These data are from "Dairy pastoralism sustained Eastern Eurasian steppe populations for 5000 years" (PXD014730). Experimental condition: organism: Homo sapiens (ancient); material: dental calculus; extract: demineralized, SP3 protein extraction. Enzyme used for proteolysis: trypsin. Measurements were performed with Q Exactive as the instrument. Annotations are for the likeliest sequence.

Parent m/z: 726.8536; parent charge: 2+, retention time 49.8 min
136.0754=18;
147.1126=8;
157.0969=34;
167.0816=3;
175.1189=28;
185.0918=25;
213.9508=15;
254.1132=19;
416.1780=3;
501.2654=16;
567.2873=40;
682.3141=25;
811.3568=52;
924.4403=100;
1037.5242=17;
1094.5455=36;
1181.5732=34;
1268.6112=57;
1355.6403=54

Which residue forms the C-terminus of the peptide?
That is arginine (R).

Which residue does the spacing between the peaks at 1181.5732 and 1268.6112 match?
It works out to 87.0380, which fits serine (S) (residue mass 87.0320).

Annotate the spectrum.
175.12 y1 +R
567.29 y4 +YTQ
682.31 y5 +D
811.36 y6 +E
924.44 y7 +L
1037.52 y8 +I
1094.55 y9 +G
1181.57 y10 +S
1268.61 y11 +S
1355.64 y12 +S
185.09 b2 +PS
416.18 b5 +SSG
167.08 b2-H2O
254.11 b3-H2O
157.10 a2
136.08 imm Y

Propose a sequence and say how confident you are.
#1 PSSSGILEDYTQR (firm)

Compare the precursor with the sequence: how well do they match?
By calculation the m/z is 726.8519, which means an error of +2.3 ppm.

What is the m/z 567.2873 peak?
Assignment for m/z 567.2873: y4, i.e. the last 4 residues (YTQR), charge 1+.

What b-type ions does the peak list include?
b2 and b5.

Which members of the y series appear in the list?
y1, y4, y5, y6, y7, y8, y9, y10, y11 and y12.